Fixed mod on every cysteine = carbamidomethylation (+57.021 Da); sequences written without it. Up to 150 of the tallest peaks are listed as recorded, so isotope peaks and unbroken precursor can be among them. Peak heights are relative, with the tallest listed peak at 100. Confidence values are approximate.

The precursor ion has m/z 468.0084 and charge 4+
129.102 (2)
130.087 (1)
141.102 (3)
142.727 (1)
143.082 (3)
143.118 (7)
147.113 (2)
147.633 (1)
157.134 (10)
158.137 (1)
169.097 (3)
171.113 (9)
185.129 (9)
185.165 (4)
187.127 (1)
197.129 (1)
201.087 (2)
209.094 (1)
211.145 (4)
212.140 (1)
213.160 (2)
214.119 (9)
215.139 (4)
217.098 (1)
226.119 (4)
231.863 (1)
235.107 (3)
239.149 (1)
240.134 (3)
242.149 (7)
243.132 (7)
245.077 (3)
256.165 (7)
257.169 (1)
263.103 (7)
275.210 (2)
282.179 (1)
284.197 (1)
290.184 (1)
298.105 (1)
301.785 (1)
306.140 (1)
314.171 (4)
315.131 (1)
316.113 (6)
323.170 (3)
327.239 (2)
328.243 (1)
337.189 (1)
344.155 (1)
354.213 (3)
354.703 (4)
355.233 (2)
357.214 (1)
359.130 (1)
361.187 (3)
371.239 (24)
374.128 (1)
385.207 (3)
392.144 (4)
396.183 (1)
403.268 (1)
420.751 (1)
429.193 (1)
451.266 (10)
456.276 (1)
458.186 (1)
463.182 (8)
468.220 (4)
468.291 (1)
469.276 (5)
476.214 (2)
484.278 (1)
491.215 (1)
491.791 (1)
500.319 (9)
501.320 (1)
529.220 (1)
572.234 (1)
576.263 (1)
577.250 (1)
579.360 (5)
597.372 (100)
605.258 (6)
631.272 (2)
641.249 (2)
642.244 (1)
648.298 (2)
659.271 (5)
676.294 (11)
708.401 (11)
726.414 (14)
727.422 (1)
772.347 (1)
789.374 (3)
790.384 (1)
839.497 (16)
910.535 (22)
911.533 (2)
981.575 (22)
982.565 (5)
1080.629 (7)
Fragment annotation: 597.37: y5, 910.54: y8, 981.58: y9, 839.50: y7, 726.41: y6, 708.40: y6-H2O, 676.29: b6, 157.13: internal-AI-CO, 451.27: internal-PPQK, 500.32: y4, 171.11: internal-VA, 185.13: internal-AI, 214.12: b2, 463.18: internal-FDEA, 243.13: internal-LE, 242.15: y4-NH3(2+), 256.17: internal-AAL, 143.12: internal-VA-CO, 263.10: internal-FD, 316.11: internal-DEA, 605.26: b5, 659.27: b6-NH3, 392.14: internal-FDE, 226.12: internal-PQ, 215.14: internal-LE-CO, 314.17: internal-EAI, 354.70: y6-H2O(2+), 185.17: internal-IV-CO, 235.11: internal-FD-CO, 143.08: internal-AA, 789.37: b7, 385.21: internal-AALE, 361.19: b3, 245.08: internal-DE, 323.17: internal-PPQ, 354.21: internal-PQK, 911.53: y8 iso1, 648.30: a6, 476.21: b4, 213.16: internal-IV, 129.10: y1-H2O, 355.23: internal-AIVA, 275.21: y2, 201.09: internal-EA, 147.11: y1, 284.20: internal-AIV, 772.35: b7-NH3, 403.27: y3, 491.22: internal-VFDE, 130.09: y1-NH3, 727.42: y6 iso1, 298.11: internal-DEA-H2O, 790.38: b7 iso1, 158.14: internal-AI-CO iso1, 501.32: y4 iso1, 257.17: internal-AAL iso1
Best hit: NVFDEAIVAALEPPQKK [secure, 99%]
Modifications: none; Theoretical neutral mass: 1868.0044 Da; Mass error: +0.1 ppm; Intensity explained: 81%; Bonds covered: 15 of 16; Protein match: Cell division control protein 42 homolog (SMACR_02216, A0A8S8ZPY8); Residues: 169-185; Observed mass: 1868.004 Da; Stretches of unproven order: N1-V2

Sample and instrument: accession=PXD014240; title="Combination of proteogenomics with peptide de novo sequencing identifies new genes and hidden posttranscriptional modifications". Sample from Sordaria macrospora. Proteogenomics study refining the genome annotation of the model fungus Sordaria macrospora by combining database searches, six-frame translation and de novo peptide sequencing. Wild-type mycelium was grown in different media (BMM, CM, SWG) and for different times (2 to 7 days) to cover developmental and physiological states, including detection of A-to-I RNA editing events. Sample details: strain: R19027 (wild type); genotype: wild type; genome: PRJNA391581; material: mycelium; time: 7 days; medium: BMM liquid medium; method: trypsin digestion, pH 8. The protein sample was treated with trypsin for digestion.